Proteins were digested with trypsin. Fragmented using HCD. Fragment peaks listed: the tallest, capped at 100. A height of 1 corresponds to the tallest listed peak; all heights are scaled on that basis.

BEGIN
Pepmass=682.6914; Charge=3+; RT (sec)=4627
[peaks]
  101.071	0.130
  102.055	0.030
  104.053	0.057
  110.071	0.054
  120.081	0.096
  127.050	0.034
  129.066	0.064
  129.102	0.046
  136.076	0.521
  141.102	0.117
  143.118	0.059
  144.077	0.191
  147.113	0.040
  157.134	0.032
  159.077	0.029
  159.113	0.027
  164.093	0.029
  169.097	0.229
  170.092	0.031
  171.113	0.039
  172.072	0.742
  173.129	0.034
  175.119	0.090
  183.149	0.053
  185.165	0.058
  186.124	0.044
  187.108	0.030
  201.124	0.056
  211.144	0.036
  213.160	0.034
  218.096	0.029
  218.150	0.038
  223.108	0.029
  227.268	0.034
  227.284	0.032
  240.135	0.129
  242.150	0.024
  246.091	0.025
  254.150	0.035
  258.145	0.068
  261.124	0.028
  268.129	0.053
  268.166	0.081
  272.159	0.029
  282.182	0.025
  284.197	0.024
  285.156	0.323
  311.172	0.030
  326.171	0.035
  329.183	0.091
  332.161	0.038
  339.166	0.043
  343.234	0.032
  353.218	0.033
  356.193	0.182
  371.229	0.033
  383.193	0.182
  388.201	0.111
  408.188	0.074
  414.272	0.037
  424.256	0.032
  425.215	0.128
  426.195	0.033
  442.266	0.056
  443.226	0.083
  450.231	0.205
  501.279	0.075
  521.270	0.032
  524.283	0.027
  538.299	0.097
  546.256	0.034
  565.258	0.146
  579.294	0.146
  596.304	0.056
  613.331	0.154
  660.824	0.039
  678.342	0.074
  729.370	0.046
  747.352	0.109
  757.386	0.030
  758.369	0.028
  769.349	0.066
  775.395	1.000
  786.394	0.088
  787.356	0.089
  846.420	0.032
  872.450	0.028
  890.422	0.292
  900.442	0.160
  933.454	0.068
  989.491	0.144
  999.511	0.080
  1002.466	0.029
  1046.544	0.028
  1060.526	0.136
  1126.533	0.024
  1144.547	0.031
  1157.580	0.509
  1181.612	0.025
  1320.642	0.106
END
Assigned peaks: 175.119 y1, 450.231 y4, 565.258 y5, 678.342 y6, 775.395 y7, 388.201 y7 2+, 890.422 y8, 989.491 y9, 1060.526 y10, 1157.580 y11, 579.294 y11 2+, 1320.642 y12, 660.824 y12 2+, 172.072 b1, 285.156 b2, 356.193 b3, 443.226 b4, 613.331 b6, 757.386 y7-H2O, 758.369 y7-NH3, 268.129 b2-NH3, 339.166 b3-NH3, 425.215 b4-H2O, 426.195 b4-NH3, 538.299 b5-H2O, 596.304 b6-NH3, 872.450 b8-NH3, 144.077 a1, 141.102 internal PA-CO, 143.118 internal LG-CO, 159.077 internal AS, 169.097 internal PA, 171.113 internal LG, 173.129 internal SL-CO, 183.149 internal PL-CO, 201.124 internal SL, 211.144 internal PL, 240.135 internal SLG-H2O, 254.150 internal IAS-H2O, 258.145 internal SLG, 261.124 internal YP, 268.166 internal PAV, 272.159 internal IAS, 284.197 internal LGI, 326.171 internal DPL, 329.183 internal ASLG, 332.161 internal YPA, 371.229 internal SLGI, 383.193 internal PAVD, 101.071 Imm-Q, 136.076 Imm-Y
Matches: {"[Carbamyl]-QIASLGIYPAVDPLDSTSR": "high, 90%"}
Chemical formula: C89H144N24O31
Precursor mass error: +4.6 ppm
Backbone bonds with an ion: 15 of 18
Neutral mass: 2045.052 Da